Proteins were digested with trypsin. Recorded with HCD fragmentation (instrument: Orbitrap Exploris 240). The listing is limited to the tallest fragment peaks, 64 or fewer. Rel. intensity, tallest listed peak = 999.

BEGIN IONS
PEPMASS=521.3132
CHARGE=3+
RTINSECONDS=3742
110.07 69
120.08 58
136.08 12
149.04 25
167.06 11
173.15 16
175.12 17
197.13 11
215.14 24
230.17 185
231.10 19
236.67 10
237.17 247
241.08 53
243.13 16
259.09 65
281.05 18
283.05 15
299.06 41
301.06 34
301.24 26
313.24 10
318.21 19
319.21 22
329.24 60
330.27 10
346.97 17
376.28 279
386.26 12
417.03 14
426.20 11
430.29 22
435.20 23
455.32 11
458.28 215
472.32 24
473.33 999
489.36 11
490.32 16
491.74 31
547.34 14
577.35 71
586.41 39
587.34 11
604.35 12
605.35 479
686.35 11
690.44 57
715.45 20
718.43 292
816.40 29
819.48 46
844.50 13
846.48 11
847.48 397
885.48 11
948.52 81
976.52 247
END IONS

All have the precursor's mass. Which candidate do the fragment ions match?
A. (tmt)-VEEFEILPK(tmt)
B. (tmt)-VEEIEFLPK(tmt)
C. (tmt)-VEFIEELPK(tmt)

Option C: (tmt)-VEFIEELPK(tmt). b and y ions matched to peaks: 7 for A, 7 for B and 12 for C.

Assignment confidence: confident
Identified fragments: {"F immonium": 120.08, "internal IE-CO": 215.14, "cleaved tag": 230.17, "internal EE-CO": 231.10, "y2^2": 237.17, "internal EE-H2O": 241.08, "internal IE": 243.13, "internal EE": 259.09, "a1": 301.24, "b1": 329.24, "y1": 376.28, "a2": 430.29, "y2-H2O": 455.32, "b2": 458.28, "y2": 473.33, "a3": 577.35, "y3": 586.41, "b3-H2O": 587.34, "b3": 605.35, "a4": 690.44, "y4": 715.45, "b4": 718.43, "a5": 819.48, "y5": 844.50, "b5": 847.48, "a6": 948.52, "b6": 976.52}